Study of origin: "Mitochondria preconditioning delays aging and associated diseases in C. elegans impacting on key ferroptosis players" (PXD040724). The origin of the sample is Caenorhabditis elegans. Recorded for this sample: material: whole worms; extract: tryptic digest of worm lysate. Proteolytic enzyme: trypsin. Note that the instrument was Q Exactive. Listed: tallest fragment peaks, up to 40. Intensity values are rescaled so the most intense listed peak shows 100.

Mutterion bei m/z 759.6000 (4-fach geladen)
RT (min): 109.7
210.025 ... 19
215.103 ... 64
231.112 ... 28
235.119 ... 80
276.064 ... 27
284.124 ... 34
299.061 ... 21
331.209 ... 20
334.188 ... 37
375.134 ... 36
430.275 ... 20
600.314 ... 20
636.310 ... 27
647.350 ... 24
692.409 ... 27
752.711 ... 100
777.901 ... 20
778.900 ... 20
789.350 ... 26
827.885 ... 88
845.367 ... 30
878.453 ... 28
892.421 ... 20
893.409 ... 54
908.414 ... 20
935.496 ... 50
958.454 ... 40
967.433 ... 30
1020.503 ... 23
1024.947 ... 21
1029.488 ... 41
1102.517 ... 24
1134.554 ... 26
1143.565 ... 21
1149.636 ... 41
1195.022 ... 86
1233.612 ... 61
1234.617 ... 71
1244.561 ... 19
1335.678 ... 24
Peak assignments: -
Proposed peptide: unassigned
Observed mass: 3034.371 Da